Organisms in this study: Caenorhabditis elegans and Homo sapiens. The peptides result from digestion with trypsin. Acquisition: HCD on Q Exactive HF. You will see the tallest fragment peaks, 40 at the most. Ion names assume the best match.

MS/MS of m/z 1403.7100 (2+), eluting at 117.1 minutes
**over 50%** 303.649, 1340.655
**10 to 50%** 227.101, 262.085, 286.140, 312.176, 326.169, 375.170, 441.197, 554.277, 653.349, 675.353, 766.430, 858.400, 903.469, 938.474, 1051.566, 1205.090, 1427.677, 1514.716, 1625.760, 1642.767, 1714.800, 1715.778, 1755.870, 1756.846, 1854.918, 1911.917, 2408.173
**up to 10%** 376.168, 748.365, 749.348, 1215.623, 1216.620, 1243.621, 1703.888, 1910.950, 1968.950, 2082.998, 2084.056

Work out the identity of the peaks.
312.176 → y2
675.353 → y5
903.469 → y7
1243.621 → y10
1340.655 → y11
1427.677 → y12
1514.716 → y13
1642.767 → y14
1755.870 → y15
1854.918 → y16
2082.998 → y18
2408.173 → y21
286.140 → b3
1051.566 → b10
749.348 → y13-NH3++
1625.760 → y14-NH3
227.101 → PE internal
326.169 → DIP internal
441.197 → PEVD internal
554.277 → PEVDL internal
653.349 → PEVDLV internal

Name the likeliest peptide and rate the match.
* GLDIPEVDLVIQSSPPQDVESYIHR, 99%